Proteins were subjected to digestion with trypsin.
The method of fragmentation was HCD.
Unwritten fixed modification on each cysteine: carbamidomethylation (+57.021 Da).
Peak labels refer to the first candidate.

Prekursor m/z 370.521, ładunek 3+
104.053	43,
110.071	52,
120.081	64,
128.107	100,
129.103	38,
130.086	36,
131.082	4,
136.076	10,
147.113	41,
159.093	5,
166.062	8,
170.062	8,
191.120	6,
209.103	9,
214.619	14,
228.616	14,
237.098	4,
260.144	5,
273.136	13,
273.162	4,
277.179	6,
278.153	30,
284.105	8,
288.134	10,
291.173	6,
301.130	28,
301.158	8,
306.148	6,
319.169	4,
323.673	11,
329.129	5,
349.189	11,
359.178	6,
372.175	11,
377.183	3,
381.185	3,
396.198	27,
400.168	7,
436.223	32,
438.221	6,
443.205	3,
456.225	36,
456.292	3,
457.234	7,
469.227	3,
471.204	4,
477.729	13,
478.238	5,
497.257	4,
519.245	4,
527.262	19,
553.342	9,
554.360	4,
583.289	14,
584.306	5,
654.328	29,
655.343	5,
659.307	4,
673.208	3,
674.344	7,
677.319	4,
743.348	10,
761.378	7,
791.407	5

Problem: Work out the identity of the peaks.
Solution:
147.113  y1
278.153  y2
349.189  y3
436.223  y4
583.289  y5
654.328  y6
396.198  y7 2+
477.729  y8 2+
319.169  b2
456.225  b3
228.616  b3 2+
527.262  b4
381.185  b6 2+
129.103  y1-H2O
130.086  y1-NH3
260.144  y2-H2O
301.158  b2-H2O
743.348  b6-H2O
128.107  a1
291.173  a2
209.103  internal HA
273.136  internal YH-CO
301.130  internal YH
377.183  internal AFSA
443.205  internal HAFS
104.053  immonium M
110.071  immonium H
120.081  immonium F
136.076  immonium Y

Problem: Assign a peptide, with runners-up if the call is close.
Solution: [Acetyl]-LYHAFSAMK (confidence 0.99)

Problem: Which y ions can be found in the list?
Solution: y1, y2, y3, y4, y5, y6, y7 and y8.

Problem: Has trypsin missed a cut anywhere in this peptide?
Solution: No missed sites.